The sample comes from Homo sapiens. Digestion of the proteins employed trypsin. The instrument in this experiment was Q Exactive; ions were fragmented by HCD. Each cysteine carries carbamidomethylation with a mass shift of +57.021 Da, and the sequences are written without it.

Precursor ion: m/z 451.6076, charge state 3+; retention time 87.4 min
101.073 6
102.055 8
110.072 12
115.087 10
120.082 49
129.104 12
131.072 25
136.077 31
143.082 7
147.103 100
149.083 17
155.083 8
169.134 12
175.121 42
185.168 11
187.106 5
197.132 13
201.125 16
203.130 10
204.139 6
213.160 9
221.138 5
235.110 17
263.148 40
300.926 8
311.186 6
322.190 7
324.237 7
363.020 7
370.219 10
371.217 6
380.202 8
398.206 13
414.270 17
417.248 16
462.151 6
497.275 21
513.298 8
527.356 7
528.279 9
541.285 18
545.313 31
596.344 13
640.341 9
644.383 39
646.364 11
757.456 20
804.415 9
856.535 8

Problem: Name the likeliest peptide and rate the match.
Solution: SGGPVVVLVQLER
Reliability: 99%
Runners-up: nothing close

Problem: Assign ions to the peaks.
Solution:
102.06  Imm-E
175.12  y1
370.22  y6-H2O²⁺
380.20  b5-H2O
398.21  b5
417.25  y3
497.28  b6
528.28  y4-NH3
545.31  y4
596.34  b7
644.38  y5
757.46  y6
856.54  y7

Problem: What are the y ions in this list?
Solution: y1, y3, y4, y5, y6 and y7.

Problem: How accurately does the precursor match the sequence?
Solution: Expected m/z 451.6014; deviation +13.7 ppm.

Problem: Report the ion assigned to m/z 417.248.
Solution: m/z 417.248 represents y3, namely the last 3 residues (LER), charge 1+.

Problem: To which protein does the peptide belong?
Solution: U5 small nuclear ribonucleoprotein 200 kDa helicase (SNRNP200, O75643), residues 2031 to 2043.